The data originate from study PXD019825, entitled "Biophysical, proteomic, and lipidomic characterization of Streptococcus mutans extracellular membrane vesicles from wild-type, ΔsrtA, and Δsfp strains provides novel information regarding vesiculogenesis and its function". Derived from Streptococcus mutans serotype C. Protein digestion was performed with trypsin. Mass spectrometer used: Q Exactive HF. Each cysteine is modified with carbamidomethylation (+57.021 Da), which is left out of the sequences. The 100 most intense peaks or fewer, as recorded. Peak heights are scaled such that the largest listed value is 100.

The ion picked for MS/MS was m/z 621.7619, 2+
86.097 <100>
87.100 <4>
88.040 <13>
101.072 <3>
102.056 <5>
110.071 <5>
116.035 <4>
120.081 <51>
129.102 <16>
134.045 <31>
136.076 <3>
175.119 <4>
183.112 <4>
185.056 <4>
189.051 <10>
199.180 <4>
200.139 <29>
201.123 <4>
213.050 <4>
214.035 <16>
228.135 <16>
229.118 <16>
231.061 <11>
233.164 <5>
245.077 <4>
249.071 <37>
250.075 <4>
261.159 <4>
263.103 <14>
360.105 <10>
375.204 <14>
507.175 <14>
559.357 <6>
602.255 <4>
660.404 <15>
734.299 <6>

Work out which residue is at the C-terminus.
It is aspartate (D).

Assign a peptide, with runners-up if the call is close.
NLFDEDFLDD
ID confidence: 0.99

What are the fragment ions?
86.097  L/I immonium
87.100  L/I immonium 13C
88.040  D immonium
102.056  E immonium
116.035  y1-H2O
120.081  F immonium
134.045  y1
200.139  a2
201.123  int(LD-CO)
228.135  b2
229.118  int(LD)
231.061  y2-H2O
233.164  int(LF-CO)
245.077  int(DE)
249.071  y2
250.075  y2 13C
261.159  int(LF)
263.103  int(FD)
360.105  int(DED)
375.204  b3
507.175  int(FDED)
734.299  b6

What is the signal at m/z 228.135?
Ion b2 is the peak at m/z 228.135: the first 2 residues (NL), charge 1+.

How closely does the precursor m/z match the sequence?
The error is +0.3 ppm, given a calculated m/z of 621.7617.

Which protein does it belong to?
Asp23/Gls24 family envelope stress response protein (IGS65_009225, A0AAX1K5B7), residues 120 to 129.